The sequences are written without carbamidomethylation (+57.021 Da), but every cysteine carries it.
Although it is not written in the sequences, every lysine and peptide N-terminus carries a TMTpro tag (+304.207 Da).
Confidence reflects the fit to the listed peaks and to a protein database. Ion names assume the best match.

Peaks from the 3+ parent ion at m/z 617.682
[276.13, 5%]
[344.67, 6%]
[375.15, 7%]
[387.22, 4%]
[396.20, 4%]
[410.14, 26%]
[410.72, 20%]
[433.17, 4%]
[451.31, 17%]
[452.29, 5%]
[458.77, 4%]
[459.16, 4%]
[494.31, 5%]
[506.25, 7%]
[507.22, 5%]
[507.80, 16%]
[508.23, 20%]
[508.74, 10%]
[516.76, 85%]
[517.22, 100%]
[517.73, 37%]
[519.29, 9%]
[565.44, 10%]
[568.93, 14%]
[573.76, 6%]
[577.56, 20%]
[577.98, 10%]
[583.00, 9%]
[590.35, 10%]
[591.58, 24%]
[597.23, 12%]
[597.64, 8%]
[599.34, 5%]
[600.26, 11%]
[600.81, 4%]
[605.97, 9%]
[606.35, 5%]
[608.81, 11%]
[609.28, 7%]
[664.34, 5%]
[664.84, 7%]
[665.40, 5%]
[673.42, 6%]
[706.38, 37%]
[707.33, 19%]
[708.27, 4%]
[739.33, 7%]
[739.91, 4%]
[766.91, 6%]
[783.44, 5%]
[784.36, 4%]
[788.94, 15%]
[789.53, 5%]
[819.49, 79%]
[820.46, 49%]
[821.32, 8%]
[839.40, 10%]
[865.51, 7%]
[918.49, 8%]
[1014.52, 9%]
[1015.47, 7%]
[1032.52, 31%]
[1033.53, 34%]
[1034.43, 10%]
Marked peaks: 276.13 y2, 375.15 y3, 506.25 y4, 1032.52 y10, 517.22 y10^2+, 819.49 b6, 494.31 b8^2+, 673.42 b12^2+, 839.40 b15^2+, 507.80 y10-H2O^2+, 706.38 y6 or b5, 820.46 b6 isotope
Sequence: LSGSGIPAGTSLMVTR
Assignment confidence: probable, 90%
Chemical formula: C73[13C]7H140N20[15N]2O25S; Theoretical neutral mass: 1850.0256 Da; Matched intensity: 37%; Source protein: Ig-like domain repeat protein (KY5_3740, A0A291QB17); Position in protein: 374-389; Protein's organism: Streptomyces formicae; Precursor neutral mass: 1850.024 Da

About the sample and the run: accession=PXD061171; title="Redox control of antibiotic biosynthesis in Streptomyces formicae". The sample was taken from Streptomyces formicae. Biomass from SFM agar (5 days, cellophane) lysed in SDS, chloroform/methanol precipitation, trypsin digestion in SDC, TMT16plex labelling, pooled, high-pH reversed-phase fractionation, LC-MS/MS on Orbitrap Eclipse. The sample: material: whole-cell biomass; medium: SFM agar; time: 5 days growth. The digest was prepared with trypsin. Note that the data were acquired on Orbitrap Eclipse with CID fragmentation. Expect fragment mass errors of up to 0.5 m/z.